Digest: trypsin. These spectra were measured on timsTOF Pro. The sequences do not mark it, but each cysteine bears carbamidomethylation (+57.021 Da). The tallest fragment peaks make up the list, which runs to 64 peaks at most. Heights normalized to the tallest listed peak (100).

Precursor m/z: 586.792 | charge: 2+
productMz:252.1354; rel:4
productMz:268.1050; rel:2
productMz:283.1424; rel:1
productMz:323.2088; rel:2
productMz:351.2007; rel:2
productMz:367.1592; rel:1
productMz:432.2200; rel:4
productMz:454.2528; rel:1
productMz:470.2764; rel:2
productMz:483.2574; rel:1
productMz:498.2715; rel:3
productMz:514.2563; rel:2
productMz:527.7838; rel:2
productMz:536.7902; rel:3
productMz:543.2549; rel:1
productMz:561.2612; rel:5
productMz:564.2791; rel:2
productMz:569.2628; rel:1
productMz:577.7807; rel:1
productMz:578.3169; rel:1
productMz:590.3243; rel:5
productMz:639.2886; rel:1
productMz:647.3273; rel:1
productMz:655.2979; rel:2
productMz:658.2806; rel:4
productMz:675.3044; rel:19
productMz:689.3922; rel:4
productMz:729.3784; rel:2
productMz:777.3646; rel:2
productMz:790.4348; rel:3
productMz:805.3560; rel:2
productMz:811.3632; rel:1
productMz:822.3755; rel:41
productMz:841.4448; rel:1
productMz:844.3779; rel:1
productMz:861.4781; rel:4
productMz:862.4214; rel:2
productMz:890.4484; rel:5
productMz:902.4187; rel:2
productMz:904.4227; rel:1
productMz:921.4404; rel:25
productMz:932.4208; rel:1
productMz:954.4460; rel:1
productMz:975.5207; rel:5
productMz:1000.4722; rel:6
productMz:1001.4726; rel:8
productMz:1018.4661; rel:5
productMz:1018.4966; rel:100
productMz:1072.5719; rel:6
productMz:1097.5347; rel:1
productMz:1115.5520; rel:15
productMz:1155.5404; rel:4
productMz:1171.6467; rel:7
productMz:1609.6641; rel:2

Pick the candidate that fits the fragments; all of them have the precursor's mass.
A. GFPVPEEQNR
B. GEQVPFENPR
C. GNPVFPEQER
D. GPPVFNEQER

The answer is D, GPPVFNEQER. Matching b and y ions: 3 for A, 1 for B, 3 for C and 10 for D.

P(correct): 99%
Fragment annotation: 432.2200 is y3 | 561.2612 is y4 | 675.3044 is y5 | 822.3755 is y6 | 921.4404 is y7 | 1018.4966 is y8 | 1115.5520 is y9 | 252.1354 is b3 | 351.2007 is b4 | 498.2715 is b5 | 543.2549 is y4-H2O | 658.2806 is y5-NH3 | 805.3560 is y6-NH3 | 904.4227 is y7-NH3 | 1000.4722 is y8-H2O | 1001.4726 is y8-NH3 | 1097.5347 is y9-H2O | 323.2088 is a4 | 470.2764 is a5 | 577.7807 is p-H2O 2+